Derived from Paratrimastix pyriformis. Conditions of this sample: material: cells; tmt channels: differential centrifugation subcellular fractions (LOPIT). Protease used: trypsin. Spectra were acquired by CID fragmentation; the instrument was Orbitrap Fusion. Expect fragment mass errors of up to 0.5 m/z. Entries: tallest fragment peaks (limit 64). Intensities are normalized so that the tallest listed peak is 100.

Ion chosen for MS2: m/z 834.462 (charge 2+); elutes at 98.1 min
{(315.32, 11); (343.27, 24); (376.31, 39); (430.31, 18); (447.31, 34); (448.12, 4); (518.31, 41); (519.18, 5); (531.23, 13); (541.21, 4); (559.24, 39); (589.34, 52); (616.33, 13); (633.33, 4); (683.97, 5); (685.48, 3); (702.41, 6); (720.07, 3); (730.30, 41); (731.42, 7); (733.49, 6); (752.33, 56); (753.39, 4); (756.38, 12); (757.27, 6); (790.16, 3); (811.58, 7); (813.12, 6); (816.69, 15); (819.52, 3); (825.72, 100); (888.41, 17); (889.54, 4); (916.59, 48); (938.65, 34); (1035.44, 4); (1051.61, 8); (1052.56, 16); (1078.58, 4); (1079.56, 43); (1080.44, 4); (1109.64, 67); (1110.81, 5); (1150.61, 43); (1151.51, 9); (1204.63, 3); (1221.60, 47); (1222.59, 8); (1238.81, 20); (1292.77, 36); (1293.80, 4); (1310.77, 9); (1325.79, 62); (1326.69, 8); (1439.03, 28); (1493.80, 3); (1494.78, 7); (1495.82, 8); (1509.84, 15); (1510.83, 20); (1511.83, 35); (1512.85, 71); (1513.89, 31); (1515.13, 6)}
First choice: [+229.1629]-LSEGNWYAAAK[+229.1629] (confidence 0.99)
Modified residues: a TMT 6/10/11-plex tag on the N-terminus and a TMT 6/10/11-plex tag on K11 | Molecular formula: C71[13C]8H120N16[15N]2O21 | Calculated monoisotopic mass: 1666.9085 Da | Share of listed intensity explained: 76% | Taxon: Paratrimastix pyriformis | Peptide ends: one end was not made by the enzyme
Marked peaks:
precursor-H2O++	825.72
y8	1109.64
y10	1325.79
y5	752.33
y4	589.34
b6	916.59
b9	1221.60
b7	1079.56
b8	1150.61
y3	518.31
b5	730.30
y1	376.31
b3	559.24
b10	1292.77
y2	447.31
y6	938.65
b1	343.27
y9	1238.81
b2	430.31
a6	888.41
y7	1052.56
b4	616.33
a3	531.23
a1	315.32
b8 isotope	1151.51
y10 isotope	1326.69
a7	1051.61
b9 isotope	1222.59
b5 isotope	731.42
a5	702.41
y3 isotope	519.18
y8 isotope	1110.81
y7-NH3	1035.44
y5 isotope	753.39
b10 isotope	1293.80
b3-H2O	541.21
b7 isotope	1080.44
y2 isotope	448.12
b9-NH3	1204.63